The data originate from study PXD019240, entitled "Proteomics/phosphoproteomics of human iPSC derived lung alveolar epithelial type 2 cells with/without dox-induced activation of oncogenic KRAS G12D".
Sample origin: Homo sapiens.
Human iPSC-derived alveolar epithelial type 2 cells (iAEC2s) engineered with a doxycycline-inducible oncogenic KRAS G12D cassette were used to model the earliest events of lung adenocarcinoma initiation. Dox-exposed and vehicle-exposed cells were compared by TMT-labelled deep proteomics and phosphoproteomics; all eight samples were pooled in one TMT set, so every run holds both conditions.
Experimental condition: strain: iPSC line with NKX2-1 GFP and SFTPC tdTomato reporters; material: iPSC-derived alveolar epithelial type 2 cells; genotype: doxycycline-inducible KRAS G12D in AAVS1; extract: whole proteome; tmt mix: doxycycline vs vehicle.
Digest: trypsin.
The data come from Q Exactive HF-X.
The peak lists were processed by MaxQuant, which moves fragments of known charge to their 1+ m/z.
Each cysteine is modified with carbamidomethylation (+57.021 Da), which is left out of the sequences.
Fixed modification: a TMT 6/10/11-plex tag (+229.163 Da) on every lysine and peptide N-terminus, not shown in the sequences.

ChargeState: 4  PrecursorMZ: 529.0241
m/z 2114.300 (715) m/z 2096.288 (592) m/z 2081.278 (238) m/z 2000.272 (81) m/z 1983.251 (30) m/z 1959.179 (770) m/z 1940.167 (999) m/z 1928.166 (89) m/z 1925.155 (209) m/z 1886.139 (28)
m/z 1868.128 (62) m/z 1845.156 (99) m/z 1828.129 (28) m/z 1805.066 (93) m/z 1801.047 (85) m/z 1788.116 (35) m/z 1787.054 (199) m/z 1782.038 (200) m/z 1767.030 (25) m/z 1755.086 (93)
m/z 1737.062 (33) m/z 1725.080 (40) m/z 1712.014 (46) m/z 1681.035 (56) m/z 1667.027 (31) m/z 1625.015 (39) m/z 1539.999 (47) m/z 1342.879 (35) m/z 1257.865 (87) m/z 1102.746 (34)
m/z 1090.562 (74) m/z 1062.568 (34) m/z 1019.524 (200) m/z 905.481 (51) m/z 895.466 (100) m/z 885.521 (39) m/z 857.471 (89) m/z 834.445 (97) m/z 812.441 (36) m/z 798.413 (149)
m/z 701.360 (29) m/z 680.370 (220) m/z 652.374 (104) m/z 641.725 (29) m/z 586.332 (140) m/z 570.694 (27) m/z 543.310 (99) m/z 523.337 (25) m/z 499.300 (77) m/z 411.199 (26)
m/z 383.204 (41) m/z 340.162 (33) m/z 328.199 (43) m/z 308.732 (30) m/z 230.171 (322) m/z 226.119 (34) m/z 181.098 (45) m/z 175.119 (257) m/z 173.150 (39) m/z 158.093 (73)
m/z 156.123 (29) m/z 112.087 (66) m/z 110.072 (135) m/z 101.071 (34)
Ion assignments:
intact tag	230.171
y1	175.119
b6	680.370
b11	1019.524
y8	798.413
y6	586.332
immonium H	110.072
a6	652.374
y9	895.466
b5	543.310
b8	834.445
y5	499.300
b12	1090.562
y1-NH3	158.093
immonium R-NH3	112.087
b9	905.481
immonium Q	101.071
a12	1062.568
internal PGA	226.119
internal PGAGG	340.162
y7	701.360
internal PGAGGA	411.199
Ranked matches:
* GAGAGHPGAGGAQPPDSPAGVR | 99%
Mass error: +0.4 ppm
Explained intensity: 30%
Cleavages seen: 12 of 21
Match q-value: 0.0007
From protein: Beta-1-syntrophin (SNTB1, Q13884)
Residues the ladder does not order: G1-G5, P7-G8, P18-V21